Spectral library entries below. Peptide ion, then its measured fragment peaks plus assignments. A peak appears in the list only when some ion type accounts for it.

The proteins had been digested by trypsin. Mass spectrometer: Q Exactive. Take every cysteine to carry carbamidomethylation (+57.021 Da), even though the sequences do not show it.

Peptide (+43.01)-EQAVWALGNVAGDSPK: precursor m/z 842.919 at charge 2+
<peaks>
101.071/55 "immonium Q"
129.103/12 "y1-H2O+"
159.092/17 "immonium W"
173.056/71 "b1+"
200.103/41 "QA internal"
244.165/75 "y2+"
258.125/13 "WA internal"
283.104/15 "b2-H2O+"
299.172/47 "QAV internal"
301.114/508 "b2+"
331.197/107 "y3+"
344.158/11 "a3+"
354.141/13 "b3-H2O+"
357.191/14 "AVW internal"
372.151/1000 "b3+"
446.223/14 "y4+"
454.191/14 "b4-NH3+"
471.219/405 "b4+"
503.246/108 "y5+"
574.282/130 "y6+"
640.272/23 "b5-NH3+"
657.299/169 "b5+"
673.350/36 "y7+"
728.337/68 "b6+"
787.400/91 "y8+"
827.396/12 "y9-NH3+"
940.476/14 "y10-NH3+"
957.499/233 "y10+"
1028.536/295 "y11+"
1196.596/16 "y12-H2O+"
1197.586/19 "y12-NH3+"
1214.617/523 "y12+"
1313.696/69 "y13+"
1384.708/22 "y14+"
</peaks>
Certainty: 90%

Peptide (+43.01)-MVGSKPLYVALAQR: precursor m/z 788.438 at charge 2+
<peaks>
104.053/23 "immonium M"
129.102/416 "VG-CO internal"
136.076/84 "immonium Y"
147.059/26 "a1+"
157.097/32 "VG internal"
175.054/173 "b1+"
175.119/43 "y1+"
198.124/45 "SK-H2O internal"
216.134/156 "SK internal"
255.144/35 "GSK-H2O internal"
273.157/40 "GSK internal"
274.122/112 "b2+"
331.143/93 "b3+"
372.224/38 "VGSK internal"
374.210/28 "y3+"
558.337/73 "y5+"
657.402/78 "y6+"
701.411/107 "y13++"
820.463/91 "y7+"
933.553/65 "y8+"
1030.604/1000 "y9+"
1158.703/39 "y10+"
1245.737/29 "y11+"
1302.742/101 "y12+"
</peaks>
Certainty: 90%